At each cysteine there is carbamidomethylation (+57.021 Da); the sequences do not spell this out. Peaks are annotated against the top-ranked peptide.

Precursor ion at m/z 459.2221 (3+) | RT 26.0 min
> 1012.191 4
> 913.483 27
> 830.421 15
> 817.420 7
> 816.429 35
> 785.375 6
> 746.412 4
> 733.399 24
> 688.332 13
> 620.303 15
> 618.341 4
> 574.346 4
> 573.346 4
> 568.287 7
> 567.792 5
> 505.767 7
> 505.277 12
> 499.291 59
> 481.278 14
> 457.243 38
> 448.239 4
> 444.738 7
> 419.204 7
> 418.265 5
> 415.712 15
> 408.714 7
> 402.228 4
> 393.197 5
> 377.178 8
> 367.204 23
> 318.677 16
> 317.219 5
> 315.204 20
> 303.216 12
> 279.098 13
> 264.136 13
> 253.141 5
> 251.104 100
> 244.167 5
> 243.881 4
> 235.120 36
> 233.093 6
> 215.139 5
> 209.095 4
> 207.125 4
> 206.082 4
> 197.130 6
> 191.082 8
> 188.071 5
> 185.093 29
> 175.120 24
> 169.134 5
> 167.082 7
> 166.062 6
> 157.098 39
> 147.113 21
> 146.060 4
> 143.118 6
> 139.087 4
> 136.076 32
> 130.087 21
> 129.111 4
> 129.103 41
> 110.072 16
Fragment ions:
147.113 y1 +K
303.216 y2 +R
505.277 y4 +SD
253.141 y4^2
620.303 y5 +D
816.429 y7 +PV
408.714 y7^2
913.483 y8 +P
457.243 y8^2
505.767 y9^2 +P
279.098 b2 +DY
129.103 y1-H2O
130.087 y1-NH3
448.239 y8-H2O^2
251.104 a2
688.332 prec^2
136.076 Y immonium
Hits:
1) DYSPPPVDSDRK - 99%
PTMs: none; Theoretical neutral mass: 1374.6416 Da; Precursor error: +2.1 ppm; Protein: Sterol regulatory element-binding protein cleavage-activating protein (SCAP, Q12770); Protein positions: 63-74; Protein's organism: Homo sapiens

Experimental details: Sample organism: Homo sapiens. enzyme=trypsin. Acquired with HCD fragmentation.